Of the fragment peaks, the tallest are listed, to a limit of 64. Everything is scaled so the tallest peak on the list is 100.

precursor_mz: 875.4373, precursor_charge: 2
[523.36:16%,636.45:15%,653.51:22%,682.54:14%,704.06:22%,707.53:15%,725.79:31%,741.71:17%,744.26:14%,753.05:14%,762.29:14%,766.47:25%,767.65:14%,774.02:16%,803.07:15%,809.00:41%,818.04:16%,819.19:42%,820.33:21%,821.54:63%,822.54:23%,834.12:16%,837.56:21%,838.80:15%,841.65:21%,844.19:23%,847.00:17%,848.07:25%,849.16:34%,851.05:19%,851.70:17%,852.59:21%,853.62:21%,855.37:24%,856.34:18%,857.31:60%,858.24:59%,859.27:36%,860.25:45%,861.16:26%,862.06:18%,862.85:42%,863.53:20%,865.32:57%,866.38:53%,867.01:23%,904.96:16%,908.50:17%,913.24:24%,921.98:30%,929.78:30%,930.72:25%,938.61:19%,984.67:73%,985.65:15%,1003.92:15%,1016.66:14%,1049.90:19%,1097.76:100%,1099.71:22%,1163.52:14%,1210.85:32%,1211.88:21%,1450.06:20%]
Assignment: QGDPAALLYSSGTTGPSK
Estimated probability: 90%
Elemental formula: C75H120N20O28 | Calculated mass: 1748.8581 Da | Bonds covered: 6 of 17 | Observed mass: 1748.860 Da
Fragment matches: [(523.36, "b6-NH3"), (636.45, "b7-NH3"), (653.51, "b7"), (725.79, "y15(2+)"), (766.47, "b8"), (767.65, "b8 M+1"), (821.54, "y9"), (822.54, "y9 M+1"), (929.78, "b9"), (984.67, "y10"), (985.65, "y10 M+1"), (1016.66, "b10"), (1097.76, "y11"), (1210.85, "y12"), (1211.88, "y12 M+1"), (1450.06, "y15")]

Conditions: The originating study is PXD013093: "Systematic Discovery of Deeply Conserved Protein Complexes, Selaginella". The sample was obtained from Selaginella moellendorffii. Protease for the digest: trypsin. Instrument = Orbitrap Fusion Lumos. MS2 resolution: low (0.5 m/z tolerance).